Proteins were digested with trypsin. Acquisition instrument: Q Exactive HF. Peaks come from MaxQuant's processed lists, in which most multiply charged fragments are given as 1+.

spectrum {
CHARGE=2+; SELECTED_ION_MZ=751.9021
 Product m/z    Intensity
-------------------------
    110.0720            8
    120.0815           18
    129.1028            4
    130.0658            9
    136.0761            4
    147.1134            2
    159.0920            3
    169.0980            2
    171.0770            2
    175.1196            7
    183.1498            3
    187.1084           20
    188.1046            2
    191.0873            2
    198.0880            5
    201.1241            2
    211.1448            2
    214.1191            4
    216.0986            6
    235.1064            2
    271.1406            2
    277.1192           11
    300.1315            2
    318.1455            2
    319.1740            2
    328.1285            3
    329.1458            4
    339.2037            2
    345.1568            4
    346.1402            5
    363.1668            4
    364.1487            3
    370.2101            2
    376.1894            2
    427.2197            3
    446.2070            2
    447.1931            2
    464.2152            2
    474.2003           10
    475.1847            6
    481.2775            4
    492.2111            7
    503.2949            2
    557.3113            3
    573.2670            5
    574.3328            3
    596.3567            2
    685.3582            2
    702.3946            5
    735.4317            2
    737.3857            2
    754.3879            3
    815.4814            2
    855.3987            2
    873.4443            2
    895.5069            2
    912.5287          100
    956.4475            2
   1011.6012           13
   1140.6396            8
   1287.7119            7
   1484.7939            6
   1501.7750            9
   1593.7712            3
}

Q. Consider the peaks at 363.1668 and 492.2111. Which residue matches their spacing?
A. The spacing comes out at 129.0443. That corresponds to glutamate (E), residue mass 129.0426.

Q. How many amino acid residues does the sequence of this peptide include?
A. It has 14 residues.

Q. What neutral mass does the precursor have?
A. It comes to 1501.790 Da, via (m/z − 1.00728) × 2.

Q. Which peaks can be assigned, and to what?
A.
912.5287: y9
120.0815: immonium F
1011.6012: y10
277.1192: int FE
474.2003: b4-H2O
1140.6396: y11
492.2111: b4
1287.7119: y12
175.1196: y1
216.0986: b2
475.1847: b4-NH3
198.0880: b2-H2O
573.2670: b5-H2O
346.1402: b3-NH3
702.3946: y7
481.2775: int PIQAA
345.1568: b3-H2O
363.1668: b3
557.3113: y6-NH3
183.1498: int PI-CO
574.3328: y6
364.1487: int SFE
188.1046: a2
235.1064: int SF
271.1406: int QAA
339.2037: int PIQ
376.1894: int FEV
895.5069: y9-NH3
319.1740: y3
503.2949: y5
815.4814: y8
211.1448: int PI
464.2152: a4

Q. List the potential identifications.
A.
#1 QSFEVPIQAAIGSR (very high)

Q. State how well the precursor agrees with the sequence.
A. The error is +0.5 ppm relative to the theoretical m/z of 751.9017.

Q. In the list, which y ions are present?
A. y1, y3, y5, y6, y7, y8, y9, y10, y11 and y12.

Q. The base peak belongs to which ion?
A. The ion at m/z 912.5287 is y9, corresponding to the last 9 residues (PIQAAIGSR), charge 1+.

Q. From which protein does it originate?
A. Elongation factor 4 (lepA, A0ABY3Z7Y4), residues 540 to 553.